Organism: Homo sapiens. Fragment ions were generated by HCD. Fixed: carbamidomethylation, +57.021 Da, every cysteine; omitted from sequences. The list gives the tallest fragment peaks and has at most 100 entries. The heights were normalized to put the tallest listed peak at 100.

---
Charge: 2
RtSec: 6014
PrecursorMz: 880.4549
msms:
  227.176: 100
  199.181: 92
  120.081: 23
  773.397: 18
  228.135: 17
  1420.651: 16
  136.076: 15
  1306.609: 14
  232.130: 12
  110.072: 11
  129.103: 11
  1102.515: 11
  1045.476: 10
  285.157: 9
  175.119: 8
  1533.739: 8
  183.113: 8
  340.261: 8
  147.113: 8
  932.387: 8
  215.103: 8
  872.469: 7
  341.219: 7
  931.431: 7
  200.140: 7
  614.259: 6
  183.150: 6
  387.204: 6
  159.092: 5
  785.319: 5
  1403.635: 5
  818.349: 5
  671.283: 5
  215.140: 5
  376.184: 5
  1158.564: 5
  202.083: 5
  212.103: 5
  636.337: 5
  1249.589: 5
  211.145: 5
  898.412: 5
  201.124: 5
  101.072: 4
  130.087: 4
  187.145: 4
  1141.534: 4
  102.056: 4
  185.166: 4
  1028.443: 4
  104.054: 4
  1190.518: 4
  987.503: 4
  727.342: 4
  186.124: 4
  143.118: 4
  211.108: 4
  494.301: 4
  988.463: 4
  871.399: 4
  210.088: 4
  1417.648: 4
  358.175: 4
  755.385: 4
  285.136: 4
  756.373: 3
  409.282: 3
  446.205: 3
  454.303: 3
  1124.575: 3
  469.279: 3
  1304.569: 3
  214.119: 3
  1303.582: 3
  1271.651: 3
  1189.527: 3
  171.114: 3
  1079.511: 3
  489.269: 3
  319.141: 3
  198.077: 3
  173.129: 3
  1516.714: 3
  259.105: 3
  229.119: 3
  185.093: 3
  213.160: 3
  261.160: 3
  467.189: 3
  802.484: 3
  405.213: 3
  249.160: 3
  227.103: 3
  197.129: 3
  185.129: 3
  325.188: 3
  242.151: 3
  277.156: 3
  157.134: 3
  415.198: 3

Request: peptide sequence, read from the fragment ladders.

In neutral form, the 2+ precursor at m/z 880.4549 has a mass of 1758.895 Da.

The y-ion series, read from the C-terminus, with a start of 19.018 (water plus a proton):
y2 232.130: +213.112 = possibly G + R, or N + V
y4 376.184: +144.054 = possibly G + S
y5 489.269: +113.085 = L/I
y6 636.337: +147.068 = F
y7 773.397: +137.060 = H
y8 872.469: +99.072 = V
y10 1102.515: +230.046 = maybe D + D
y11 1249.589: +147.074 = F
y12 1306.609: +57.020 = G
y13 1420.651: +114.042 = N
y14 1533.739: +113.088 = L/I
From the last y ion to the intact peptide (MH+): 226.16 = maybe L/I + L/I

Reading from the N-terminal end, the b series starts at a proton (1.007):
b2 227.176: +226.169 = maybe L/I + L/I
b3 340.261: +113.085 = L/I
b4 454.303: +114.042 = N
b(n) 1124.575: +670.272 = a gap (residues unknown)
b(n) 1271.651: +147.076 = F

Reading, N- to C-terminus: (226.169 Da)LNGF(230.046 Da)VHFL(144.054 Da)(213.112 Da) (unresolved stretches are given as masses). Each L may be isoleucine.

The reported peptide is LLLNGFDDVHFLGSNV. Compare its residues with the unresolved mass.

LL accounts for the 226.169 gap (calc. 226.168).
DD accounts for the 230.046 gap (calc. 230.054).
GS accounts for the 144.054 gap (calc. 144.053).
NV accounts for the 213.112 gap (calc. 213.111).
The whole peptide comes to 1758.894 Da, against 1758.895 measured.

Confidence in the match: 99%
Assignments: H immonium (110.07), F immonium (120.08), internal-LG-CO (143.12), internal-LG (171.11), a2 (199.18), internal-LN-CO (200.14), internal-SN (202.08), y2-H2O (214.12), y2-NH3 (215.10), b2 (227.18), internal-LN (228.14), y2 (232.13), internal-GSN (259.11), internal-FL (261.16), internal-HF (285.14), internal-LNG (285.16), internal-NGF (319.14), b3 (340.26), internal-LLN (341.22), y4-H2O (358.18), y4 (376.18), internal-FLGS (405.21), b4 (454.30), internal-DDVH (467.19), y5 (489.27), b5-NH3 (494.30), y6 (636.34), y7-H2O (755.39), y7-NH3 (756.37), y7 (773.40), y8 (872.47), y10 (1102.52), b10 (1124.58), y11 (1249.59), b11 (1271.65), y12 (1306.61), y13-NH3 (1403.64), y13 (1420.65), y14-NH3 (1516.71), y14 (1533.74)